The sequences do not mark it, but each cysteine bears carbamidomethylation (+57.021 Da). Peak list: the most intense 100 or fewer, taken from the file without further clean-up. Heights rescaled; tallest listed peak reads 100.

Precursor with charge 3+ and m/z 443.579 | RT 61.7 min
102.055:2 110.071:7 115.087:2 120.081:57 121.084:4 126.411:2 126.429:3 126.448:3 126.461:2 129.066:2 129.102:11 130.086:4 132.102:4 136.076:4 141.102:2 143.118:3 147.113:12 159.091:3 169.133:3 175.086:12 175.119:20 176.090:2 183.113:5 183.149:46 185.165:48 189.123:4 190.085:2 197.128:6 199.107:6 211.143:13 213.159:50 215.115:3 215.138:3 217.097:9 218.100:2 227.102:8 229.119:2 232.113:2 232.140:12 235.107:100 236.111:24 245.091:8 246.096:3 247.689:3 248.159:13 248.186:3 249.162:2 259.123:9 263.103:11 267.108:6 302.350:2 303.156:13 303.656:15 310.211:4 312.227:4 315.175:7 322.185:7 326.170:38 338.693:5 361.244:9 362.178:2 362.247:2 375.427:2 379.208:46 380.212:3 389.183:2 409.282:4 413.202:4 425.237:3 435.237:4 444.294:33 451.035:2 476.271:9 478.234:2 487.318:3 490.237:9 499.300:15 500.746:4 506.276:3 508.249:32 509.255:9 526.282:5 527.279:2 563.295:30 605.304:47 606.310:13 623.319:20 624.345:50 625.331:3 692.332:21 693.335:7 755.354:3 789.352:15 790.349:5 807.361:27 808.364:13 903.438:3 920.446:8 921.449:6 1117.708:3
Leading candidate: VLVPIDSPEFGR
Reliability: confident
Formula: C61H97N15O18
Theoretical neutral mass: 1327.7136 Da
Matched intensity: 54%
Cleavages seen: 10 of 11
Protein match: Phosphatidylserine decarboxylase proenzyme 2 (PSD2, A0A8S9A5E1)
Protein positions: 920-931
Protein's organism: Sordaria macrospora
Measured neutral mass: 1327.715 Da
Order not fixed by the main ion series: V1-L2
Identified fragments: imm. F 120.081; b2 213.159; a2 185.165; y5 605.304; y3 379.208; PI-CO internal 183.149; PID internal 326.170; y4 508.249; y7 807.361; y6 692.332; y1 175.119; y7-H2O 789.352; y5²⁺ 303.156; y5+i 606.310; PI internal 211.143; y7+i 808.364; y2 232.140; y4+i 509.255; y4-H2O 490.237; PE internal 227.102; y8 920.446; y6+i 693.335; y8+i 921.449; PE-CO internal 199.107; VP internal 197.128; y7-H2O+i 790.349; PIDS internal 413.202; b3 312.227; imm. F+i 121.084; LVP internal 310.211; b4 409.282; VP-CO internal 169.133; VPID internal 425.237; y2-NH3 215.115; y3+i 380.212; y3-NH3 362.178; ID internal 229.119; imm. E 102.055

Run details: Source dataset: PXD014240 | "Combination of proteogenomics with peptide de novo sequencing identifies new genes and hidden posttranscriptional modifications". Sample source (organism): Sordaria macrospora. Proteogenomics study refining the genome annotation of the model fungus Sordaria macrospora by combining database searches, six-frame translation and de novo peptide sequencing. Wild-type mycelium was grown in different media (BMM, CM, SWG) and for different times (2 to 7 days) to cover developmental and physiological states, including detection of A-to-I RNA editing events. Sample conditions: strain: R19027 (wild type); genotype: wild type; genome: PRJNA391581; material: mycelium; time: 7 days; medium: BMM liquid medium; method: trypsin digestion, pH 8. The digest was prepared with trypsin.